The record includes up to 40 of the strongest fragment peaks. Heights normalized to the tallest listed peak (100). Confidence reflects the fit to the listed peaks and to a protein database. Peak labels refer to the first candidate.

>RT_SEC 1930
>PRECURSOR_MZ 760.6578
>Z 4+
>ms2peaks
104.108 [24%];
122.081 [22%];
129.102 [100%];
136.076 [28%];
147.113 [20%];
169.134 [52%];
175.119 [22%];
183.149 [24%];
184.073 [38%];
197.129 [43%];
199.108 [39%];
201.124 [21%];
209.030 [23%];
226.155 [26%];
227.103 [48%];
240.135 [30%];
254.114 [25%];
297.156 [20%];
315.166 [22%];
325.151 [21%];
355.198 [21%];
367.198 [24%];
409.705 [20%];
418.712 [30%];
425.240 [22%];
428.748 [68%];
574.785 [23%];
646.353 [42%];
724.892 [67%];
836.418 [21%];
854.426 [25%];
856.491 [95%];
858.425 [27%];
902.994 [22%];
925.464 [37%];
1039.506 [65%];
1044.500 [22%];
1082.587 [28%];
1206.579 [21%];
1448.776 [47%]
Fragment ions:
* 147.113 = y1
* 646.353 = y6
* 856.491 = y8
* 428.748 = y8²⁺
* 1082.587 = y10
* 1448.776 = y14
* 724.892 = y14²⁺
* 902.994 = y17²⁺
* 226.155 = b2
* 355.198 = b3
* 854.426 = b8
* 925.464 = b9
* 1039.506 = b10
* 129.102 = y1-H2O
* 315.166 = y6-NH3²⁺
* 836.418 = b8-H2O
* 418.712 = b8-H2O²⁺
* 169.134 = int PV-CO
* 197.129 = int PV
* 199.108 = int PT
* 201.124 = int VT
* 227.103 = int PE
* 367.198 = int PPTA
* 425.240 = int PVVE
Assignment: KPEPEATTANPVVEKPPTAPEPIANNVTK, probability 0.90
Theoretical neutral mass: 3038.5924 Da
Precursor error: +3.2 ppm
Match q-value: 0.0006
Neutral mass: 3038.602 Da
Residues whose order the peaks leave open: K1-P2, P4-T8, P11-V12, V13-K15, P16-A19, P20-E21, P22-I23, A24-T28

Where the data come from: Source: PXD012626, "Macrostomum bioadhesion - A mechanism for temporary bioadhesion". The analysed material came from Macrostomum lignano. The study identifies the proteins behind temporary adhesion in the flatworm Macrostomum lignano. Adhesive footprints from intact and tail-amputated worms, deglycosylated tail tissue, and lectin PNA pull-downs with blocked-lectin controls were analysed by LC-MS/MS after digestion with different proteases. Digestion protease: trypsin. Instrument and fragmentation method: Q Exactive, HCD.